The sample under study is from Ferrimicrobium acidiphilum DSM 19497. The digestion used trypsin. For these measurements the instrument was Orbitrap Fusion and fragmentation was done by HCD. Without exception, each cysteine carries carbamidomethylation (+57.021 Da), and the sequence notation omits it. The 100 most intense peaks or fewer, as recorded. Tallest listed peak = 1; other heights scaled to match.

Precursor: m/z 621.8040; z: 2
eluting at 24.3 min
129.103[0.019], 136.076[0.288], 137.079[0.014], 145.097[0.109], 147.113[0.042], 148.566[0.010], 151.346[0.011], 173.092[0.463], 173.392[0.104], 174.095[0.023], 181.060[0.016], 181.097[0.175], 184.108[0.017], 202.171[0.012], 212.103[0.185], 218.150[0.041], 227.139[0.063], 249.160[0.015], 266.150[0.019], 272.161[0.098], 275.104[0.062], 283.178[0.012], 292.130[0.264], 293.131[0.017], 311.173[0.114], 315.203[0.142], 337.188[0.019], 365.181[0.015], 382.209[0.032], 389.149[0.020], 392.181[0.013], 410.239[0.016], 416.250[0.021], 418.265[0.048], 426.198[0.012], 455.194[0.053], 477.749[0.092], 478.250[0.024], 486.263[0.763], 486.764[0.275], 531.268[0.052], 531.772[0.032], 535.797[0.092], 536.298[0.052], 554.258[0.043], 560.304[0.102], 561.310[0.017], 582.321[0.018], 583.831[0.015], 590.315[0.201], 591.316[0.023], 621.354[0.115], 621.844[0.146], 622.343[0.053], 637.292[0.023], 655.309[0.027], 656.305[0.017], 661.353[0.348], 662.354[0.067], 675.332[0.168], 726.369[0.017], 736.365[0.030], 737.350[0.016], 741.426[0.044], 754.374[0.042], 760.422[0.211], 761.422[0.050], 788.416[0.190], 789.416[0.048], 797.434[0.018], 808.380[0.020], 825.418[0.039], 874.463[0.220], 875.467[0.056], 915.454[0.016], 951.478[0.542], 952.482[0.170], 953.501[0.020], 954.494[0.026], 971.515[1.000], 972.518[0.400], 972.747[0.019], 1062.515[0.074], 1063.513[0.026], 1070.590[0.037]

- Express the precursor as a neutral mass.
  Multiplying (m/z − 1.00728) by 2 gives a neutral mass of 1241.593 Da.

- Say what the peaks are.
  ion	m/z
y1-H2O	129.103
Imm-Y	136.076
Imm-Y 13C	137.079
y1	147.113
y2	218.150
b2-NH3	275.104
b2	292.130
b2 13C	293.131
y3	315.203
internal-YLD	392.181
y4	416.250
b3	455.194
y10-H2O²⁺	531.268
y10-H2O²⁺ 13C	531.772
y6	560.304
y6 13C	561.310
y7	675.332
y8	788.416
y8 13C	789.416
y9	951.478
y9 13C	952.482
y10-NH3	1062.515
y10-NH3 13C	1063.513

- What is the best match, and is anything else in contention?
  YQYLDGSTPAK - firm, 99%

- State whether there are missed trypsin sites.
  None present.

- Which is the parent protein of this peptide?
  RNA polymerase-associated protein RapA (rapA, A0A0D8FVN3), residues 1207 to 1217.